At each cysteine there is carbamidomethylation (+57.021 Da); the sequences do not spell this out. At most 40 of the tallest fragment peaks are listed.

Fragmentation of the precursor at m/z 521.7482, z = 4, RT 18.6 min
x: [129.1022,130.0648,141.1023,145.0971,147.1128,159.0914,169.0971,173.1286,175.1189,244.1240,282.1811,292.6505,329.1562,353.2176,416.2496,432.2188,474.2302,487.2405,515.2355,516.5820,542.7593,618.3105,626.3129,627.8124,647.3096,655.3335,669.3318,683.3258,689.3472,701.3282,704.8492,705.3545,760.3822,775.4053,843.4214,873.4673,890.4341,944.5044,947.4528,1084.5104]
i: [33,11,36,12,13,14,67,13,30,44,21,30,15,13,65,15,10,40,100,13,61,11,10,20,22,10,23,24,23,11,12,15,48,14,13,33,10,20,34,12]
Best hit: RDGWPAM[+15.9949]GIHGDKSQQER
Certainty: 99%
Competing matches: none
PTMs: oxidation on M7 | Chemical formula: C86H134N30O29S | Calculated monoisotopic mass: 2082.9654 Da | Share of listed intensity explained: 46% | Backbone bonds with an ion: 11 of 17 | Organism: Homo sapiens | Order not shown by the fragments: R1-G3, P5-A6, G8-I9, S14-Q15, Q16-E17
Ions assigned: 175.1189 = y1, 432.2188 = y3, 647.3096 = y5, 775.4053 = y6, 890.4341 = y7, 947.4528 = y8, 474.2302 = y8++, 1084.5104 = y9, 542.7593 = y9++, 627.8124 = y11++, 701.3282 = y12++, 329.1562 = b3, 515.2355 = b4, 683.3258 = b6, 669.3318 = y12-CH4SO++, 487.2405 = a4, 655.3335 = a6, 159.0914 = immonium W

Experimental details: Source species: Homo sapiens. The sample: clinical group: histologically normal; time: fetal; material: ovary; extract: basic reversed-phase peptide fractionation; method: basic reversed-phase fractionation, LTQ Orbitrap Elite; fraction: 08. For digestion, trypsin was used. The peptide ions were fragmented by HCD.